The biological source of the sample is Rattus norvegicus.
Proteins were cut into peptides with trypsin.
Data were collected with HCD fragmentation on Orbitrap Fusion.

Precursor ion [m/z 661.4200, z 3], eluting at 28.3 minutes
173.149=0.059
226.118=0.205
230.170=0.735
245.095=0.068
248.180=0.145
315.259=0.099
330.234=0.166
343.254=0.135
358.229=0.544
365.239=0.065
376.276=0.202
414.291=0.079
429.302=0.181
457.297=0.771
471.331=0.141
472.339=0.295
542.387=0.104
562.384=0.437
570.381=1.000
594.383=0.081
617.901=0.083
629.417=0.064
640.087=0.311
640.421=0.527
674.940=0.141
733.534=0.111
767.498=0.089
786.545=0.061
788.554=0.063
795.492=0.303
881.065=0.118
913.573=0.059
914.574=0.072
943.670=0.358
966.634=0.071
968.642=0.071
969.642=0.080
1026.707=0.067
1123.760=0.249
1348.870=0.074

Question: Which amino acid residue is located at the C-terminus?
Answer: K, lysine.

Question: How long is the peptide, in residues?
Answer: It has 11 residues.

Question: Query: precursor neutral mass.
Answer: 1981.238 Da, the result of (m/z minus 1.00728) times 3.

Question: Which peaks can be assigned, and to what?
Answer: int. PQ at 226.118, tag ion at 230.170, int. PM[+15.9949] at 245.095, a1 at 330.234, b1 at 358.229, y1 at 376.276, a2 at 429.302, b2 at 457.297, y4 2+ at 472.339, a3 at 542.387, y6-CH4SO 2+ at 562.384, b3 at 570.381, y6 2+ at 594.383, parent-CH4SO 3+ at 640.087, parent-CH4SO 3+ isotope at 640.421, y2 at 733.534, a5 at 767.498, b5 at 795.492, y4 at 943.670, y5-CH4SO at 1026.707, y6-CH4SO at 1123.760, y8-CH4SO at 1348.870

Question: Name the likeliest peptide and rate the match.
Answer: [+229.1629]-QVLPQPM[+15.9949]PIK[+229.1629]K[+229.1629], near certain, 99%

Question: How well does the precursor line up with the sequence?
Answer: The error is +0.8 ppm relative to the theoretical m/z of 661.4195.

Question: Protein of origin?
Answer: Rabphilin-3A (Rph3a, P47709), residues 161 to 171.